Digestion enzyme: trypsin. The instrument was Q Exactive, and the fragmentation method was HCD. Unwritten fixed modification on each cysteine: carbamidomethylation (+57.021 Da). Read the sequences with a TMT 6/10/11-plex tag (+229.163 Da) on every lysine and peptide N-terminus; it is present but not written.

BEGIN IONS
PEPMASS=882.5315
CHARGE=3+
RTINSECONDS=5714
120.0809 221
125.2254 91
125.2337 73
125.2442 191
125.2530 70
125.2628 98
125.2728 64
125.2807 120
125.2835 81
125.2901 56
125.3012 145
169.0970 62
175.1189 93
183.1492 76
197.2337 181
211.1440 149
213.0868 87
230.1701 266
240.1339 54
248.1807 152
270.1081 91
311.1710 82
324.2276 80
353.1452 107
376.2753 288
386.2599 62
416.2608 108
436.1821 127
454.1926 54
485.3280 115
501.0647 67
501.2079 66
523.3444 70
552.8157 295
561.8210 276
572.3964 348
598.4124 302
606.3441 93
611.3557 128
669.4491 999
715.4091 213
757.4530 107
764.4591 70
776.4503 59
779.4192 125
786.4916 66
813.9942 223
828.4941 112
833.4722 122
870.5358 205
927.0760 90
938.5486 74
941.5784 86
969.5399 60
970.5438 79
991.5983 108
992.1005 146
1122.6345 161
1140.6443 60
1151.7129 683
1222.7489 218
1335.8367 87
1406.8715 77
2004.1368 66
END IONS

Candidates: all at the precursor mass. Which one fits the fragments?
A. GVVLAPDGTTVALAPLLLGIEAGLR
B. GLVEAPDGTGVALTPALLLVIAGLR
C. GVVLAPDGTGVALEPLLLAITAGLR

A, sequence GVVLAPDGTTVALAPLLLGIEAGLR. For the b and y ions, the match counts are 15 for A, 2 for B and 7 for C.

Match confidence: high
Peak identities: y1 = 175.1189, cleaved tag = 230.1701, internal PDG = 270.1081, internal PLL = 324.2276, b2 = 386.2599, y4 = 416.2608, b3 = 485.3280, b4 = 598.4124, b5 = 669.4491, y7 = 715.4091, y8 = 828.4941, b8 = 938.5486, y9 = 941.5784, b10-H2O = 1122.6345, b10 = 1140.6443, y11 = 1151.7129, y12 = 1222.7489, y13 = 1335.8367, y14 = 1406.8715